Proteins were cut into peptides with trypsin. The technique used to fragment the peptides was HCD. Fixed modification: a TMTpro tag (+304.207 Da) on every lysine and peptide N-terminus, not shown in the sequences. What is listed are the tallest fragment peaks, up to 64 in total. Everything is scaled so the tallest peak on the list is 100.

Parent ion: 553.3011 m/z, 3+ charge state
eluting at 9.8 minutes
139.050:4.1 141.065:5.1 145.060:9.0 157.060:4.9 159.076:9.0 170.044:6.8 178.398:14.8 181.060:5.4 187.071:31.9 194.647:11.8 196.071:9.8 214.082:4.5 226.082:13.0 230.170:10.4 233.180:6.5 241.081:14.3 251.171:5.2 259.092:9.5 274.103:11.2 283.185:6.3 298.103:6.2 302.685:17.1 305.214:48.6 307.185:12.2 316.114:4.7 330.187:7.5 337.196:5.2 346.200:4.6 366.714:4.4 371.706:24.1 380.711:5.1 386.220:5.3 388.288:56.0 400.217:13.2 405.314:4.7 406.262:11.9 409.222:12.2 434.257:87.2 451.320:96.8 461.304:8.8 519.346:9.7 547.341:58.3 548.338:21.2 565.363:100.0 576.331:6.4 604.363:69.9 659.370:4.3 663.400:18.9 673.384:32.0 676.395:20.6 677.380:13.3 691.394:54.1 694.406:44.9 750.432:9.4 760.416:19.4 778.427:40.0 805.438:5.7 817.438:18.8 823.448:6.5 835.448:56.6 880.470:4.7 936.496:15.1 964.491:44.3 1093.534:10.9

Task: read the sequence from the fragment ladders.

Precursor record: m/z 553.3011 | charge 3+ | neutral mass 1656.881 Da.

The y-ion series, read from the C-terminus, with a start of 19.018 (water plus a proton):
y1 451.320: +432.302 = K(+304.21)
y2 565.363: +114.043 = N
y3 694.406: +129.043 = E
y4 823.448: +129.042 = E
y5 880.470: +57.022 = G
Step from the final y ion to the whole peptide (MH+): 777.42 = a gap of unknown composition

b series from the N-terminal end, starting value H+ (1.007):
b1 434.257: +433.250 = E with the terminal +304.21
b2 547.341: +113.084 = L/I
b3 604.363: +57.022 = G
b4 691.394: +87.031 = S
b5 778.427: +87.033 = S
b6 835.448: +57.021 = G
b7 964.491: +129.043 = E
b8 1093.534: +129.043 = E
Going from the last b ion to the whole peptide (MH+ minus water): 546.34 = possibly K(+304.21) + N (order not shown)

The peptide comes out as EIGSSGEENK, calculated mass 1656.882 Da. The mass differences alone cannot distinguish L from I.

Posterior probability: 99%
Peak annotations: 565.36 -> y(2) | 451.32 -> y(1) | 434.26 -> b(1) | 604.36 -> b(3) | 547.34 -> b(2) | 835.45 -> b(6) | 691.39 -> b(4) | 305.21 -> whole tag | 694.41 -> y(3) | 964.49 -> b(7) | 778.43 -> b(5) | 673.38 -> b(4)-H2O | 187.07 -> GE internal | 548.34 -> y(2)-NH3 | 676.40 -> y(3)-H2O | 760.42 -> b(5)-H2O | 663.40 -> a(4) | 817.44 -> b(6)-H2O | 936.50 -> a(7) | 241.08 -> EE-H2O internal | 677.38 -> y(3)-NH3 | 406.26 -> a(1) | 274.10 -> SGE internal | 1093.53 -> b(8) | 519.35 -> a(2) | 259.09 -> EE internal | 750.43 -> a(5) | 145.06 -> GS internal | 159.08 -> GE-CO internal | 823.45 -> y(4) | 283.19 -> y(2)(2+) | 298.10 -> GEE-H2O internal | 805.44 -> y(4)-H2O | 880.47 -> y(5) | 316.11 -> GEE internal